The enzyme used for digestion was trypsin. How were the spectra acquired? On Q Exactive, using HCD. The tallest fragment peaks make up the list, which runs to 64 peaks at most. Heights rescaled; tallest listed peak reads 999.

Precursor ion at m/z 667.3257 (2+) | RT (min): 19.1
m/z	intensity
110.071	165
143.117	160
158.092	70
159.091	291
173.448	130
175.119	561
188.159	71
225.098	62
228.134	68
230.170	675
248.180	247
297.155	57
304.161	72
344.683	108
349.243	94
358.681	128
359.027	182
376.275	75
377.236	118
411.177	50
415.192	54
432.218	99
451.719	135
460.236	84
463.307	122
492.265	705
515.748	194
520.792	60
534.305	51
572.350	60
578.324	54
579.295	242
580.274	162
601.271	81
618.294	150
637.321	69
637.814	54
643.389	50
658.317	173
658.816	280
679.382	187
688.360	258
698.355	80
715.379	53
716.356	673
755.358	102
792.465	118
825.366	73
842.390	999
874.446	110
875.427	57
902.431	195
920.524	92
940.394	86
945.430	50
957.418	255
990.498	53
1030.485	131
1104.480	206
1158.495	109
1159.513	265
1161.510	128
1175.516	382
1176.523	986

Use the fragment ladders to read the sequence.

The precursor at m/z 667.3257 with charge 2+ has a neutral mass of 1332.637 Da.

In the y series, reading runs from the C-terminus and begins at water plus a proton (19.018):
y1 175.119: +156.101 = R
y2 304.161: +129.042 = E
y3 432.218: +128.057 = Q
y4 618.294: +186.076 = W
y5 755.358: +137.064 = H
y6 842.390: +87.032 = S
y7 957.418: +115.028 = D
Last y ion to MH+: 376.23 = F with the terminal +229.16

The b ions, taken from the N-terminus, build up from a proton (1.007):
b1 377.236: +376.229 = F with the terminal +229.16
b2 492.265: +115.029 = D
b3 579.295: +87.030 = S
b4 716.356: +137.061 = H
b5 902.431: +186.075 = W
b6 1030.485: +128.054 = Q
End of the b ladder to MH+ - H2O: 285.15 = possibly E + R, or V + W (order not shown)

Spectrum assigned to (+229.16)-FDSHWQER (calc. 1332.641 Da).

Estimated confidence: 0.99
Assigned peaks:
- 842.390: y_6
- 492.265: b_2
- 230.170: intact tag
- 716.356: b_4
- 175.119: y_1
- 159.091: imm W
- 658.816: p-NH3++
- 688.360: a_4
- 957.418: y_7
- 579.295: b_3
- 902.431: b_5
- 515.748: b_6++
- 658.317: p-H2O++
- 110.071: imm H
- 580.274: b_7++
- 618.294: y_4
- 451.719: b_5++
- 1030.485: b_6
- 358.681: b_4++
- 377.236: b_1
- 755.358: y_5
- 432.218: y_3
- 349.243: a_1
- 940.394: y_7-NH3
- 601.271: y_4-NH3
- 698.355: b_4-H2O
- 825.366: y_6-NH3
- 304.161: y_2
- 158.092: y_1-NH3
- 225.098: int(SH)
- 415.192: y_3-NH3
- 411.177: int(SHW)